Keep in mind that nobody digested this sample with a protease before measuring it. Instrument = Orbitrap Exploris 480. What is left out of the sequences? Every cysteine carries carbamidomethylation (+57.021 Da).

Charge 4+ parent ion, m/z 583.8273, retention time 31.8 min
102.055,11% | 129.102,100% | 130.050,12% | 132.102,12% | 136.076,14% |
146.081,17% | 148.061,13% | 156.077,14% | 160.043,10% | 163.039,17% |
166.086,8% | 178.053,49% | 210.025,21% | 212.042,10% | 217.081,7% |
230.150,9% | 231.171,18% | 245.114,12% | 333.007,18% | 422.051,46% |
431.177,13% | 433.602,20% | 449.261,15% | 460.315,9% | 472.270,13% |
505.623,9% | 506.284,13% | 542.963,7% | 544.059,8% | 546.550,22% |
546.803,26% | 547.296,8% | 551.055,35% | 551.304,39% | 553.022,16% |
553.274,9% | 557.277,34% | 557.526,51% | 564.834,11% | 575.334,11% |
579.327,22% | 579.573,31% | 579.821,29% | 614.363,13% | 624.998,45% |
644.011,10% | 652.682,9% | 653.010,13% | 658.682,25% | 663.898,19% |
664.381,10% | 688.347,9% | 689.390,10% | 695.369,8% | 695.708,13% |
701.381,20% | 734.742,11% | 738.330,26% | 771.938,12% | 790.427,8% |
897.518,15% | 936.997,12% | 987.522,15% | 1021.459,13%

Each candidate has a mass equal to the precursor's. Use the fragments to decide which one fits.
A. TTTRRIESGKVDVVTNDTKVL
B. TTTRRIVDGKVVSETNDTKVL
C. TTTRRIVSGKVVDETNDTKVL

Choice B (TTTRRIVDGKVVSETNDTKVL).

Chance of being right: 0.99
Peak assignments:
| m/z | ion |
|---|---|
| 132.10 | y1 |
| 231.17 | y2 |
| 460.32 | y4 |
| 575.33 | y5 |
| 689.39 | y6 |
| 790.43 | y7 |
| 472.27 | b8++ |
| 564.83 | b10++ |
| 614.36 | b11++ |
| 663.90 | b12++ |
| 771.94 | b14++ |
| 937.00 | b17++ |
| 625.00 | b17+++ |
| 987.52 | b18++ |
| 658.68 | b18+++ |
| 701.38 | b19+++ |
| 579.33 | prec-H2O++++ |
| 579.57 | prec-NH3++++ |
| 102.06 | immonium E |
| 579.82 | prec-NH3++++ isotope |